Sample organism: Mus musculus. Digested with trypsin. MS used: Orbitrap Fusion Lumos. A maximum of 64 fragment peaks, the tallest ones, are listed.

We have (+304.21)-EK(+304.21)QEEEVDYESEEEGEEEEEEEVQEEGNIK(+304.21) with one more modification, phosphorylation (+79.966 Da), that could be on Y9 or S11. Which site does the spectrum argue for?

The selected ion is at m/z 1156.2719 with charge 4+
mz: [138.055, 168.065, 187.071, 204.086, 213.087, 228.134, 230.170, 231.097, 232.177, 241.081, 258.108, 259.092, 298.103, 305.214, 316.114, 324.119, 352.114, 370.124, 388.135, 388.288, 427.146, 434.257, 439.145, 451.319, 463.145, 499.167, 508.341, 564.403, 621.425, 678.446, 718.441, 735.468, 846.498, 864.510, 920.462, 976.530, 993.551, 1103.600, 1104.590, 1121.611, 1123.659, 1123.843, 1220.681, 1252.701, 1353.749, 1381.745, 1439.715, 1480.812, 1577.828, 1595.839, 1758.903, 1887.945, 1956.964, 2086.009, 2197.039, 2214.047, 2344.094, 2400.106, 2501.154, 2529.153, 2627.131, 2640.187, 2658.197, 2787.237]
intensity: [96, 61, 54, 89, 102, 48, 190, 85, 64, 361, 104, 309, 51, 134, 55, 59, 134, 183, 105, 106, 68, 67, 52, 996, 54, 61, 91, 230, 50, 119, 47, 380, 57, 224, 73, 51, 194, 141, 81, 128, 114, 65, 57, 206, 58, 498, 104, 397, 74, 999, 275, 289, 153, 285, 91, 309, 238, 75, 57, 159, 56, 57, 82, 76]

b9 at 1758.903 and b10 at 1887.945 will fit S11 but will not fit Y9. The modification sits at S11, so the peptide is (+304.21)-EK(+304.21)QEEEVDYES(+79.97)EEEGEEEEEEEVQEEGNIK(+304.21).

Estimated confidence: confident, 99%
Fragment annotation:
451.319,y1
564.403,y2
678.446,y3
735.468,y4
864.510,y5
993.551,y6
1121.611,y7
1220.681,y8
434.257,b1
1123.659,b4
1252.701,b5
1381.745,b6
1480.812,b7
1595.839,b8
1758.903,b9
1887.945,b10
718.441,y4-NH3
846.498,y5-H2O
976.530,y6-NH3
1103.600,y7-H2O
1104.590,y7-NH3
1577.828,b8-H2O
1956.964,b11-H3PO4
2086.009,b12-H3PO4
2344.094,b14-H3PO4
1353.749,a6
187.071,EG internal
228.134,VQ internal
231.097,EE-CO internal
241.081,EE-H2O internal
258.108,QE internal
259.092,EE internal
298.103,EEG-H2O internal
316.114,EEG internal
370.124,EEE-H2O internal
388.135,EEE internal
305.214,intact tag